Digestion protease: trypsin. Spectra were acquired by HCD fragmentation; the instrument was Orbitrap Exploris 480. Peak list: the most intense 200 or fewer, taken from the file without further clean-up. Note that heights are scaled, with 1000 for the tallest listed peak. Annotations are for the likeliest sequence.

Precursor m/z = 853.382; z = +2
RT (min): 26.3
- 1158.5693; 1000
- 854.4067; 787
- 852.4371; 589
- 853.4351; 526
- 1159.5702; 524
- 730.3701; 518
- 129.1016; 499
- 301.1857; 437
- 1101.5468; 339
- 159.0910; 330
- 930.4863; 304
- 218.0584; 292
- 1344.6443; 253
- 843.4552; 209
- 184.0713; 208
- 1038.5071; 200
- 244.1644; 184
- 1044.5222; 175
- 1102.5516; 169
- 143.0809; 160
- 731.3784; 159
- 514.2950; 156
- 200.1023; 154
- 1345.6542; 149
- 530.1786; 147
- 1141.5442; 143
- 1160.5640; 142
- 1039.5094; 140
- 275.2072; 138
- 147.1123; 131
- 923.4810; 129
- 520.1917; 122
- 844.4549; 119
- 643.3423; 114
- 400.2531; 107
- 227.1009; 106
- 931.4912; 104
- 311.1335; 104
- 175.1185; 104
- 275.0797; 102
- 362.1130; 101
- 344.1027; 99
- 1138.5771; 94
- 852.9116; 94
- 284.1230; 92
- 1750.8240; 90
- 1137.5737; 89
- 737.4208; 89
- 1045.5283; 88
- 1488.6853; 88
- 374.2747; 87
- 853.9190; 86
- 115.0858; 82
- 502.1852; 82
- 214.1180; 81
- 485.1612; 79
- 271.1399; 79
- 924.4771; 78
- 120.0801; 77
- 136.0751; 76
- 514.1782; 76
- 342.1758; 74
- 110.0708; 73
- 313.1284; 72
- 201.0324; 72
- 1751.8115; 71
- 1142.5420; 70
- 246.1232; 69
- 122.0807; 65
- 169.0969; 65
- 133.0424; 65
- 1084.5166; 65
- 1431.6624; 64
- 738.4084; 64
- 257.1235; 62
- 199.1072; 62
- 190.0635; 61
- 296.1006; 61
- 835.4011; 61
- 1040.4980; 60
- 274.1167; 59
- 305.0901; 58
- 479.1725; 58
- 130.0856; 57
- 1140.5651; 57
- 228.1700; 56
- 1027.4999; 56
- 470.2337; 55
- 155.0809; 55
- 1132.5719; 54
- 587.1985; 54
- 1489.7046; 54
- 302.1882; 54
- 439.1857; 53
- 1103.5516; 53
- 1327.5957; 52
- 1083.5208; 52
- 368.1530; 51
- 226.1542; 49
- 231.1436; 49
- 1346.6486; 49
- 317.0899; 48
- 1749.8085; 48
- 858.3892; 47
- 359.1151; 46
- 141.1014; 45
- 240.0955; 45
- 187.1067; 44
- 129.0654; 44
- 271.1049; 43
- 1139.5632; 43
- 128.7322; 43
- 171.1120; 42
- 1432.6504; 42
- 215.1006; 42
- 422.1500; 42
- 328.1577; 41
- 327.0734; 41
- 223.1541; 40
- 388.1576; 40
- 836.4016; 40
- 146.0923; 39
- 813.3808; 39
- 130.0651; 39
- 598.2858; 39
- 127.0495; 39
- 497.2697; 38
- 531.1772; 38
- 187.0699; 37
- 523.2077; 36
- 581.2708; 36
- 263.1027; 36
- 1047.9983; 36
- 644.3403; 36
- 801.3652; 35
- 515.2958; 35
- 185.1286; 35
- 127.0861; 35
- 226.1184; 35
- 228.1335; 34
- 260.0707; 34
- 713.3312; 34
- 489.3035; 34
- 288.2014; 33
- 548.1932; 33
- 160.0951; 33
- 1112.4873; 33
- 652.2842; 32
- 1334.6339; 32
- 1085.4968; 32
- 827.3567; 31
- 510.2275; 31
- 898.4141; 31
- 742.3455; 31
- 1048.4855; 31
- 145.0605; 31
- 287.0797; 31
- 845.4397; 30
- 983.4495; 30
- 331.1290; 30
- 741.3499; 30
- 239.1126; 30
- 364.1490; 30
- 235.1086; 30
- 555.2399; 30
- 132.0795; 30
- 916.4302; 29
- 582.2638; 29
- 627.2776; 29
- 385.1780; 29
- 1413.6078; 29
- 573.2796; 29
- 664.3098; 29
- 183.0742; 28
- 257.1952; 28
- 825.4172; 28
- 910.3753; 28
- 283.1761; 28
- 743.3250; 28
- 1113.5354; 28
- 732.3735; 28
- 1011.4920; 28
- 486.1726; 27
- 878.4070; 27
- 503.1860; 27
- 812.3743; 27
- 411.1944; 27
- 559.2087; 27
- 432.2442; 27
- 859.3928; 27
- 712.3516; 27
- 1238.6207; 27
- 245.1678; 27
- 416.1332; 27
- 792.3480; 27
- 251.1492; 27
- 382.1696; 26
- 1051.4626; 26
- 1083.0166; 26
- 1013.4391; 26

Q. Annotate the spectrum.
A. 147.1123: y1, 244.1644: y2, 301.1857: y3, 400.2531: y4, 514.2950: y5, 643.3423: y6, 730.3701: y7, 843.4552: y8, 930.4863: y9, 1044.5222: y10, 1101.5468: y11, 1158.5693: y12, 1344.6443: y13, 218.0584: b2, 275.0797: b3, 362.1130: b4, 548.1932: b5, 129.1016: y1-H2O, 130.0856: y1-NH3, 226.1542: y2-H2O, 283.1761: y3-H2O, 497.2697: y5-NH3, 712.3516: y7-H2O, 1027.4999: y10-NH3, 1084.5166: y11-NH3, 1140.5651: y12-H2O, 1141.5442: y12-NH3, 664.3098: y13-NH3(2+), 344.1027: b4-H2O, 530.1786: b5-H2O, 587.1985: b6-H2O, 190.0635: a2, 520.1917: a5, 127.0495: int GS-H2O, 127.0861: int GP-CO, 145.0605: int GS, 155.0809: int GP, 214.1180: int NV, 246.1232: int SW-CO, 271.1399: int NVG, 274.1167: int SW, 287.0797: int C[+57.0215]GS-H2O, 305.0901: int C[+57.0215]GS, 388.1576: int GSWG, 133.0424: immonium C(cam), 159.0910: immonium W, 160.0951: immonium W iso1, 245.1678: y2 iso1, 302.1882: y3 iso1, 515.2958: y5 iso1, 531.1772: b5-H2O iso1, 644.3403: y6 iso1, 731.3784: y7 iso1, 844.4549: y8 iso1, 931.4912: y9 iso1, 1045.5283: y10 iso1, 1102.5516: y11 iso1, 1103.5516: y11 iso2, 1142.5420: y12-NH3 iso1, 1159.5702: y12 iso1, 1160.5640: y12 iso2, 1345.6542: y13 iso1, 1346.6486: y13 iso2

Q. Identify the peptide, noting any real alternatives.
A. {"GC[+57.0215]GSWGGNSISENVGPK": "99%"}

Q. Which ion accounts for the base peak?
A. m/z 1158.5693 is assigned as y12, that is, the last 12 residues (GGNSISENVGPK), charge 1+.

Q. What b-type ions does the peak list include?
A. b2, b3, b4 and b5.

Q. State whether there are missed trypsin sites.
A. Count: 0.

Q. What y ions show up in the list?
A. y1, y2, y3, y4, y5, y6, y7, y8, y9, y10, y11, y12 and y13.